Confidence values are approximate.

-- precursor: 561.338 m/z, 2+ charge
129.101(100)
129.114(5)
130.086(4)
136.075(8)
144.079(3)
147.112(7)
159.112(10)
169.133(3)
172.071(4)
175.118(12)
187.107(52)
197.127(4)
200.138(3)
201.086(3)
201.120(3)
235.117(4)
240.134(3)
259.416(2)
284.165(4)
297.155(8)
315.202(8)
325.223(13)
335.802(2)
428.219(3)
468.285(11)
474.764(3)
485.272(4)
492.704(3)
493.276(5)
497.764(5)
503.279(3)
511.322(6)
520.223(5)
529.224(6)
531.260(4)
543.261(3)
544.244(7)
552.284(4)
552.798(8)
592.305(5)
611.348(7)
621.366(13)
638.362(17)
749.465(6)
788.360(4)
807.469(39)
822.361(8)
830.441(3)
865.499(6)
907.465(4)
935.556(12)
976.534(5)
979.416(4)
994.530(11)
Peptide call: SVKPAQPVKPA, probability 98%
Theoretical neutral mass: 1120.6604 Da | Matched intensity: 38% | Organism: Caenorhabditis elegans | Residues the ladder does not order: S1-V2, P4-Q6, P7-V8, P10-A11
Peak annotations: y5 at 511.322 | b2 at 187.107 | b3 at 315.202 | b6 at 611.348 | b8 at 807.469 | b9 at 935.556 | b9 2+ at 468.285 | a2 at 159.112 | internal PAQ at 297.155 | internal VKP at 325.223 | internal PAQPV at 493.276 | internal PAQPVK at 621.366

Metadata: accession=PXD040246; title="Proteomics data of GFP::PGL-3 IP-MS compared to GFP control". This one is from Caenorhabditis elegans. The digestion used trypsin. How were the spectra acquired? On Orbitrap Exploris 480, using HCD.